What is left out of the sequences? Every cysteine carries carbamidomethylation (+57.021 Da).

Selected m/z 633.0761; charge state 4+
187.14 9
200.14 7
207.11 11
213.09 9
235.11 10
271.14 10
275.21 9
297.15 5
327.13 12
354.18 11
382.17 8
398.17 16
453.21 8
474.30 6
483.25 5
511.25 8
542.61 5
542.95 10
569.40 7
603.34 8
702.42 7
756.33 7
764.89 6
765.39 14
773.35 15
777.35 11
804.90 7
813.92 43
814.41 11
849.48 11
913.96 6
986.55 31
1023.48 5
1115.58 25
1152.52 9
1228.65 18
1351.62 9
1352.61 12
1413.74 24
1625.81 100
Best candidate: GANGVAYASLPDNAIEHFVEQAKK
Confidence: fairly confident, 90%
Alternative assignments: n/a
Modifications: none
Theoretical neutral mass: 2528.2660 Da
Mass error: +3.7 ppm
Intensity explained: 68%
Bond coverage: 11 of 23
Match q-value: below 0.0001
Species: Sordaria macrospora
Order not fixed by the main ion series: G1-L10, N13-A14, Q21-A22
Peak labels: y2 275.21; y4 474.30; y5 603.34; y6 702.42; y7 849.48; y8 986.55; y9 1115.58; y10 1228.65; y12 1413.74; y13 2+ 764.89; y14 1625.81; y14 3+ 542.61; y14-NH3 2+ 804.90; b5-NH3 382.17; b6-NH3 453.21; b9-H2O 773.35; int AK 200.14; int AY-CO 207.11; int PD 213.09; int AY 235.11; int NGV 271.14; int PDN 327.13; int PDNA 398.17; int PDNAI 511.25

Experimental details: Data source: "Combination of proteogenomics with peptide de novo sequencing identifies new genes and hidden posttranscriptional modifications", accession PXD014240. The sample was taken from Sordaria macrospora. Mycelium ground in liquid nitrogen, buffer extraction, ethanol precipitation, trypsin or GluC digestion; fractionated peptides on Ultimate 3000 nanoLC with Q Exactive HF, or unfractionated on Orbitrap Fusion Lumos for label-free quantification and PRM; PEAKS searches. Sample conditions: strain: R19027 (wild type); genotype: wild type; genome: PRJNA391581; material: mycelium; time: 7 days; medium: BMM liquid medium; method: trypsin digestion, pH 8. Digestion protease: trypsin.